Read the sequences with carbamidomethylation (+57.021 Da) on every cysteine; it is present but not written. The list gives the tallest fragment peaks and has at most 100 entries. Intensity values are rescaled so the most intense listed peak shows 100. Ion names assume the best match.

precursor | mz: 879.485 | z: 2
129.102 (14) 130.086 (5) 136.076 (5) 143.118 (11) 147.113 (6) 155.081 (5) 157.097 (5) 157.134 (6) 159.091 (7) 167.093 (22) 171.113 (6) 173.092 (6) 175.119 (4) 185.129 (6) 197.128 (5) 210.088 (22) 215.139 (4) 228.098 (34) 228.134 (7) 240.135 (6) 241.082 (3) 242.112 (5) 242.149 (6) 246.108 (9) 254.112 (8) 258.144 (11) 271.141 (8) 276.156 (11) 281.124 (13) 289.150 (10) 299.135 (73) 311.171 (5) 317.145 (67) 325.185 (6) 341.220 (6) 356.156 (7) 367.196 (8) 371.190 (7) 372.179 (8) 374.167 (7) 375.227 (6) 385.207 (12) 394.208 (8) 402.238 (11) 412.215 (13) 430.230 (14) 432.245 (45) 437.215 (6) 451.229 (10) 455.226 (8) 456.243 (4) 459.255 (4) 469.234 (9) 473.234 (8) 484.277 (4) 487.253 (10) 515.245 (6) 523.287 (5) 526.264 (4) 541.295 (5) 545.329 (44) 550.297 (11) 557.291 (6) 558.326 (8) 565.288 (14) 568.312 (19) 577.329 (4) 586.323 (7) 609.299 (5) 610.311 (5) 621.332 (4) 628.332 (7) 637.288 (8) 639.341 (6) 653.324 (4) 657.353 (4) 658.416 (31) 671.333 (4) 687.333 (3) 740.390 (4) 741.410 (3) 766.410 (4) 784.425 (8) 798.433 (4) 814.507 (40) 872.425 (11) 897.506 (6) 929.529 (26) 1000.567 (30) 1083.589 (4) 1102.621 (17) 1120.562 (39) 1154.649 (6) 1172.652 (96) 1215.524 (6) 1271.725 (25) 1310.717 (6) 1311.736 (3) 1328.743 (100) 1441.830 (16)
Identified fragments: y(1) +K (147.113); y(2) +E (276.156); y(3) +V (375.227); y(4) +G (432.245); y(5) +L (545.329); y(6) +I (658.416); y(8) +GV (814.507); y(9) +D (929.529); y(10) +A (1000.567); y(12) +AT (1172.652); y(13) +V (1271.725); y(14) +G (1328.743); y(15) +I (1441.830); b(3) +GST (246.108); b(4) +A (317.145); b(5) +I (430.230); b(6) +G (487.253); b(7) +V (586.323); b(8) +A (657.353); y(1)-18 (129.102); y(1)-17 (130.086); y(2)-18 (258.144); y(11)-18 (1083.589); y(12)-18 (1154.649); y(14)-18 (1310.717); b(3)-18 (228.098); b(4)-18 (299.135); b(5)-18 (412.215); b(6)-18 (469.234); b(7)-18 (568.312); b(8)-18 (639.341); b(9)-18 (740.390); a(4) (289.150); a(6) (459.255); a(7) (558.326); IG-28 internal (143.118); TA-18 internal (155.081); GV internal (157.097); AI-28 internal (157.134); IG internal (171.113); TA internal (173.092); AI internal (185.129); GVA internal (228.134); AIG internal (242.149); AIGV internal (341.220); DGVI internal (385.207)
Match: GSTAIGVATADGVILGVEK (firm, 99%)
Monoisotopic mass: 1756.9571 Da | Source protein: Proteasome subunit alpha type (BJF96_g149, A0A444S5Q9) | Protein's organism: Verticillium dahliae | Measured neutral mass: 1756.955 Da | Cleavage: one end was not made by the enzyme

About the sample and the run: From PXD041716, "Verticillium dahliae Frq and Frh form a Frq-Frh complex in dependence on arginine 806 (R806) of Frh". Sample: Verticillium dahliae JR2. Sample details: strain: JR2; material: mycelium; medium: simulated xylem medium; time: 2 days; extract: GFP pull-down eluate. Protease for the digest: trypsin. Analysis was carried out on Q Exactive HF. Peaks come from MaxQuant's processed lists, in which most multiply charged fragments are given as 1+.